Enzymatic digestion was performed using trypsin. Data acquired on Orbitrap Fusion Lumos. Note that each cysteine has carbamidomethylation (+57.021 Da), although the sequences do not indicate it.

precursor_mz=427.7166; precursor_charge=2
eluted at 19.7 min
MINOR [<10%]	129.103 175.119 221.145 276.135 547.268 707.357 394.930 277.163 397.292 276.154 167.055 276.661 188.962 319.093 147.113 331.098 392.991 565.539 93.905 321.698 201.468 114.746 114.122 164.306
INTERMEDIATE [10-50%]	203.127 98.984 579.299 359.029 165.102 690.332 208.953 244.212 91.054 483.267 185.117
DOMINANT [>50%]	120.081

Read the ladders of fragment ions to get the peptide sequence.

Precursor at m/z 427.7166 and 2+, hence neutral mass 853.419 Da.

y ladder, read from the C-terminal end, beginning with water plus a proton (19.018):
y1 147.113: +128.095 = K
y2 276.154: +129.041 = E
y? 579.299: +303.145 = a mass that would fit M(+15.99) + R
y? 707.357: +128.058 = Q
From the last y ion to the intact peptide (MH+): 147.07 = F

Partial sequence: FQ[303.145 Da]EK.

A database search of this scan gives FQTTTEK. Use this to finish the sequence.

303.145: TTT, 303.143 by calculation
Total: 853.418 Da calculated, 853.419 Da from the precursor.

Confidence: fairly high, 95%
Identified fragments:
ion	m/z
imm. F	120.081
y5	579.299
y6-17	690.332
y1-18	129.103
b2	276.135
y6	707.357
y2	276.154
y1	147.113